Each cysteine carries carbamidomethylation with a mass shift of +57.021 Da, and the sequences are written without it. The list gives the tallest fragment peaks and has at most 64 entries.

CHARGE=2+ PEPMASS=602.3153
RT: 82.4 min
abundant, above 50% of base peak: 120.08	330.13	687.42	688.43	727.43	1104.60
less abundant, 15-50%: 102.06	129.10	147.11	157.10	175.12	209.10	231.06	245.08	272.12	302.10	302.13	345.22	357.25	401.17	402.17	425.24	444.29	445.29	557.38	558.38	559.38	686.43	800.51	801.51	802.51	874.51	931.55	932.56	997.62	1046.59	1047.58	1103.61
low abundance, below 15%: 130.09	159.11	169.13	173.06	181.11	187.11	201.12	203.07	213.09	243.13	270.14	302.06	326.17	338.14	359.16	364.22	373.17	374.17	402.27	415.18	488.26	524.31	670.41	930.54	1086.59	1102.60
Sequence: DDVFPVEVVGK (prob. 99%)
Modified residues: none; Chemical formula: C55H86N12O18; Bond coverage: 5 of 10; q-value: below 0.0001; Source protein: Cell division protein FtsA (ftsA, A0A3S6QPR8); Species: Liquorilactobacillus hordei
Explained peaks:
- 102.06: imm. E
- 120.08: imm. F
- 129.10: y1-H2O
- 130.09: y1-NH3
- 147.11: y1
- 187.11: y2-NH3
- 203.07: a2
- 231.06: b2
- 302.13: a3
- 326.17: int PVE
- 330.13: b3
- 364.22: y7(2+)
- 402.27: y4
- 425.24: int PVEV
- 524.31: int PVEVV
- 727.43: y7
- 874.51: y8

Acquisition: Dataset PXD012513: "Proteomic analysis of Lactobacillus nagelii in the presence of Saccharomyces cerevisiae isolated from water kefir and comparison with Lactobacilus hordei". Conditions of this sample: organism: Liquorilactobacillus hordei; strain: TMW 1.1822; material: whole culture cells; treatment: none (single culture); time: 10 hour; medium: water kefir medium. Digestion was done with trypsin. Mass spectrometer Q Exactive HF, fragmentation HCD.